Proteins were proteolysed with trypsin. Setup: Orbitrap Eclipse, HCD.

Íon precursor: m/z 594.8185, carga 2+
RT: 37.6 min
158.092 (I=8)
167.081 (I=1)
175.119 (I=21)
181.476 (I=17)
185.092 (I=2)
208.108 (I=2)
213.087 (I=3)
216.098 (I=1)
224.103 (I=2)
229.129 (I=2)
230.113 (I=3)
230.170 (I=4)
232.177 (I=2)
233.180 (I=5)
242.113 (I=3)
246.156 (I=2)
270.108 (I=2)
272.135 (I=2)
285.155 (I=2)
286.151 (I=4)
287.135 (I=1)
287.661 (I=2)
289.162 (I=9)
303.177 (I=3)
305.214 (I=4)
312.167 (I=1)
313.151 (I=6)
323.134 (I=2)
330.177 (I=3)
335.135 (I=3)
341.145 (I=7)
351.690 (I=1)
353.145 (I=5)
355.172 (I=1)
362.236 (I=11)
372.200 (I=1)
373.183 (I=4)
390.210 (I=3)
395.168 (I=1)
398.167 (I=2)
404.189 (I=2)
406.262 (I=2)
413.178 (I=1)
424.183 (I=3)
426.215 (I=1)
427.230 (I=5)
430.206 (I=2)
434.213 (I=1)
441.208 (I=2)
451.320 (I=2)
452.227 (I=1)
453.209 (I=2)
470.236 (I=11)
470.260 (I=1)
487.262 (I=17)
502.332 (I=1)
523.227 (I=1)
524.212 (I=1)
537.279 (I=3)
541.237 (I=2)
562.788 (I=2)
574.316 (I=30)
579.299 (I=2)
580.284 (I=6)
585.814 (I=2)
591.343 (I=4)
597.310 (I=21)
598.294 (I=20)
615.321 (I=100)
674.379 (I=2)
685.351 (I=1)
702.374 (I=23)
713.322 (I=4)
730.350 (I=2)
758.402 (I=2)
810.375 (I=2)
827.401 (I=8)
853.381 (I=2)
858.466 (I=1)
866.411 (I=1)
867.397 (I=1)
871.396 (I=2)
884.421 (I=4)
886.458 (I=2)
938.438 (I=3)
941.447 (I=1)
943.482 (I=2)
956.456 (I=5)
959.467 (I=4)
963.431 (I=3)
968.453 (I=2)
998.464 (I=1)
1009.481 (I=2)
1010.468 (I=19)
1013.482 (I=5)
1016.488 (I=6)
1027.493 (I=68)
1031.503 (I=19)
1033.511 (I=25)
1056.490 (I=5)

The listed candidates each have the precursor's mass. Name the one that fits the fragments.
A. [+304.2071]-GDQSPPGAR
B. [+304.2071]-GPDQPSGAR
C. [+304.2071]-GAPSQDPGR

The answer is B.

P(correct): 99%
Annotation: 615.321 is y6+, 574.316 is b3+, 702.374 is b4+, 175.119 is y1+, 597.310 is y6-H2O+, 598.294 is y6-NH3+, 487.262 is y5+, 362.236 is b1+, 470.236 is y5-NH3+, 827.401 is y8+, 158.092 is y1-NH3+, 341.145 is int. PDQ, 313.151 is int. QPS, 286.151 is y3-NH3+, 373.183 is y4-NH3+, 713.322 is y7-NH3+, 305.214 is intact tag, 303.177 is y3+, 213.087 is int. PD, 390.210 is y4+, 242.113 is int. PSG, 886.458 is b6+, 185.092 is int. PS, 229.129 is y2-NH3+, 674.379 is a4+, 224.103 is int. PSG-H2O, 585.814 is prec-H2O++, 246.156 is y2+, 943.482 is b7+, 730.350 is y7+, 810.375 is y8-NH3+, 858.466 is a6+, 372.200 is y4-H2O+, 685.351 is b4-NH3+, 167.081 is int. PS-H2O, 216.098 is int. SGA